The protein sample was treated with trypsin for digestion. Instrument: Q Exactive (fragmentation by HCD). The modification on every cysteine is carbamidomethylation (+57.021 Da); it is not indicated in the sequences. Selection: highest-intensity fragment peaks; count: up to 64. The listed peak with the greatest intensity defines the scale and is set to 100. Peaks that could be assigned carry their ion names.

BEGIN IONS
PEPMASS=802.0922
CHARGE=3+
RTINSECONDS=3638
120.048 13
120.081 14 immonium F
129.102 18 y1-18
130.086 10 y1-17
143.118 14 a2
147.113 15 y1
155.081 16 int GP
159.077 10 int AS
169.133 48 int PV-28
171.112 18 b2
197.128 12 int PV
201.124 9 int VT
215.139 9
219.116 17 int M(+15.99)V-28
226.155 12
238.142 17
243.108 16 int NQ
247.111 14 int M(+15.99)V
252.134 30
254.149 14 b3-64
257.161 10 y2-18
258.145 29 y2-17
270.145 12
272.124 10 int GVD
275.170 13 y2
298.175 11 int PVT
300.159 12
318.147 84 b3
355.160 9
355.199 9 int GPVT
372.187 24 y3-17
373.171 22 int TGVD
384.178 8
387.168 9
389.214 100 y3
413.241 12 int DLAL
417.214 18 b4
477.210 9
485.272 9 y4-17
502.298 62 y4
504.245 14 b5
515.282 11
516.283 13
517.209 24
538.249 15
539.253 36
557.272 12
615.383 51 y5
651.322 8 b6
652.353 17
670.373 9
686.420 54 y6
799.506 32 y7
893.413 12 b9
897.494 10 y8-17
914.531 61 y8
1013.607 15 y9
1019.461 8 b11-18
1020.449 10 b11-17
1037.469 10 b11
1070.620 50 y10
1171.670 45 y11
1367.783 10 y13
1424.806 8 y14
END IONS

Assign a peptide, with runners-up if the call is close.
{"GLM(+15.99)VSFGNASGPVTGVDLALLNQK": "99%"}

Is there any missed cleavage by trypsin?
Missed sites: 0.